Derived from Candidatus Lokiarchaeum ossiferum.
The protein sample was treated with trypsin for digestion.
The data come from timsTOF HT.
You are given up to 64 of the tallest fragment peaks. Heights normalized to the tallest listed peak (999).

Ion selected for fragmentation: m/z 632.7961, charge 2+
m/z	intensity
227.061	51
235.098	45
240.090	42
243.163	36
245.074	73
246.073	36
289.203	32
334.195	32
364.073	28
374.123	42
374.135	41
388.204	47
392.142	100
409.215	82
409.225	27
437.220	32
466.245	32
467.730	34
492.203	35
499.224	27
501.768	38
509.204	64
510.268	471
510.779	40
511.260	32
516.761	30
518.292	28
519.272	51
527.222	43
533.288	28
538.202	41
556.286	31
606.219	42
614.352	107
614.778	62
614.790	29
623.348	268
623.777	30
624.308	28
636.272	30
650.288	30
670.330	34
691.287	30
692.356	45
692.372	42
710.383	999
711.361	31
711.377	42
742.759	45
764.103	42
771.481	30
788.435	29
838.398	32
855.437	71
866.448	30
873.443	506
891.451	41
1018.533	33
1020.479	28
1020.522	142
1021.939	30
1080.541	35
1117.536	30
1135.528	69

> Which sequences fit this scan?
EDFYSLTYAR
P(correct): 0.99

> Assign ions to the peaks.
y3 at 409.215; y4 at 510.268; y5 at 623.348; y6 at 710.383; y7 at 873.443; y7^2 at 437.220; y8 at 1020.522; y9 at 1135.528; b2 at 245.074; b3 at 392.142; y6-H2O at 692.372; y7-H2O at 855.437; y9-H2O at 1117.536; b2-H2O at 227.061; b3-H2O at 374.135; precursor-H2O^2 at 623.777

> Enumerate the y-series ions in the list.
y3, y4, y5, y6, y7, y8 and y9.

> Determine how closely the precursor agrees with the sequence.
+0.4 ppm, based on a calculated m/z of 632.7959.

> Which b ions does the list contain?
b2 and b3.

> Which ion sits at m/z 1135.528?
m/z 1135.528 is y9: the last 9 residues (DFYSLTYAR), charge 1+.